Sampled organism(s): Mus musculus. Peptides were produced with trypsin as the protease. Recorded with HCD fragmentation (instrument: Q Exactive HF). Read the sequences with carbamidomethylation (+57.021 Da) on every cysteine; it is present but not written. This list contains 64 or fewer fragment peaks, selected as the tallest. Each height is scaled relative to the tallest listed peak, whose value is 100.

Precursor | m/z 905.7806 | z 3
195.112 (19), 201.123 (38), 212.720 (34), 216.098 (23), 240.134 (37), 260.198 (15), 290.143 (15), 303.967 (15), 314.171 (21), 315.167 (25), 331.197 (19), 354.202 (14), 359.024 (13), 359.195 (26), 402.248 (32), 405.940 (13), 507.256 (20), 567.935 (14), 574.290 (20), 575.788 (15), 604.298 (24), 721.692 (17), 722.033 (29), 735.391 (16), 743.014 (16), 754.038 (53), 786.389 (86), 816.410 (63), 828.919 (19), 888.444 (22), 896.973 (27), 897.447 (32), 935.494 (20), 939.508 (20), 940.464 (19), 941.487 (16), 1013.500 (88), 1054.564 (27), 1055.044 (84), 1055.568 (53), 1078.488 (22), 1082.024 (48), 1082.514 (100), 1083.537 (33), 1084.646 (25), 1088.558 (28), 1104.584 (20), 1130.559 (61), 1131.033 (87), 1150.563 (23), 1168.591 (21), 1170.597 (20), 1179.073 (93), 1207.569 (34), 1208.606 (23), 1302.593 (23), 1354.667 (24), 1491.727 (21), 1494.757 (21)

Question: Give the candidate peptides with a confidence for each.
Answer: ISGTPPPSVTWTHFGHPVNEGDNLR (near certain)

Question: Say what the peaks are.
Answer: 402.248 y(3) | 574.290 y(5) | 1013.500 y(9) | 507.256 y(9)^2 | 1150.563 y(10) | 575.788 y(10)^2 | 1207.569 y(11) | 604.298 y(11)^2 | 1354.667 y(12) | 1491.727 y(13) | 940.464 y(16)^2 | 1082.024 y(19)^2 | 1130.559 y(20)^2 | 1179.073 y(21)^2 | 201.123 b(2) | 359.195 b(4) | 240.134 b(3)-18 | 331.197 a(4)

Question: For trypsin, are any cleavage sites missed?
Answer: None present.

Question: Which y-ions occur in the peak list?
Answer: y3, y5, y9, y10, y11, y12, y13, y16, y19, y20 and y21.

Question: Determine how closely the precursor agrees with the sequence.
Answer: The calculated m/z is 905.7806, so the error is -0.1 ppm.